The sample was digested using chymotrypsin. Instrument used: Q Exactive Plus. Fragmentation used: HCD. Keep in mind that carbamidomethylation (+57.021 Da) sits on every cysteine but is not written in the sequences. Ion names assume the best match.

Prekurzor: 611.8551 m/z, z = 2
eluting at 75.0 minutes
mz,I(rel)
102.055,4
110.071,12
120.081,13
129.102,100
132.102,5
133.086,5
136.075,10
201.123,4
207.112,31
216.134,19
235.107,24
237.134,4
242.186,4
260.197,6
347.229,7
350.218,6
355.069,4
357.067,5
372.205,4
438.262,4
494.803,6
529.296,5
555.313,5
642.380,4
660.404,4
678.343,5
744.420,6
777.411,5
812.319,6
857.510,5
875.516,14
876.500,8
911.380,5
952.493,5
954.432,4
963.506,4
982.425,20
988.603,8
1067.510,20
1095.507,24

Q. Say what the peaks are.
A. 132.102 (y1), 260.197 (y2), 347.229 (y3), 875.516 (y8), 438.262 (y8++), 988.603 (y9), 494.803 (y9++), 235.107 (b2), 678.343 (b6), 777.411 (b7), 963.506 (b9), 242.186 (y2-H2O), 642.380 (y6-H2O), 857.510 (y8-H2O), 207.112 (a2), 120.081 (Imm-F)

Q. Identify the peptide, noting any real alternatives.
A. SFISKDVVSKL
Assignment confidence: near certain, 99%

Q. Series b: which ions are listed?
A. b2, b6, b7 and b9.